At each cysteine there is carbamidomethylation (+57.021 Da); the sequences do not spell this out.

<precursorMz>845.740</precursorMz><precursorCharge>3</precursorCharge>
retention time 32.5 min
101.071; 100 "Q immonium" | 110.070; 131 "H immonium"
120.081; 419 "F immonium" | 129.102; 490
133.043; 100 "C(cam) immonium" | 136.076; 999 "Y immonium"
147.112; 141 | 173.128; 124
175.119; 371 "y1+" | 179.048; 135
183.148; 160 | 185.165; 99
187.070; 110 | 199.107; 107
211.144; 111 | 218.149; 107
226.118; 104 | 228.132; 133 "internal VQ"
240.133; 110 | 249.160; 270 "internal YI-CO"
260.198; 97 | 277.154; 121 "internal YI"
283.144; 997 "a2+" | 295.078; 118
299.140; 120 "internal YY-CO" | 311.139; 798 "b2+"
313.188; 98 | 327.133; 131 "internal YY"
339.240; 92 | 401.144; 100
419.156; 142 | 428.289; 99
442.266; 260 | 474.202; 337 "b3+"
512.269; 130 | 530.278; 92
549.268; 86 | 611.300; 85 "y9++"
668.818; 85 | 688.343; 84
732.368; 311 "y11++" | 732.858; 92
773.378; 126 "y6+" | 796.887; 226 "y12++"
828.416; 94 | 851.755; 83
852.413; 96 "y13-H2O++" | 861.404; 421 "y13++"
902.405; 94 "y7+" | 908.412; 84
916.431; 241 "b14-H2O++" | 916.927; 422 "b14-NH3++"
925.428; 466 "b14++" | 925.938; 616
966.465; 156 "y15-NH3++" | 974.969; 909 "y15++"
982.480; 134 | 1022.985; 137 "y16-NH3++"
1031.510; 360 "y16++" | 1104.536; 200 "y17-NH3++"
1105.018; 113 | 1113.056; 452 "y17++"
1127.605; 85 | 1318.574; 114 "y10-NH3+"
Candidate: FYYIVQEEKNYRESLTHCR (prob. 0.99)
Modifications: only the fixed ones
Formula: C113H167N31O34S
Explained intensity: 68%
Order not shown by the fragments: F1-Y2, V5-Q6, K9-N10, Y11-R12, L15-C18

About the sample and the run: The sample: run type: standard. The method of fragmentation was HCD. No biological sample was used; the peptides were synthesised.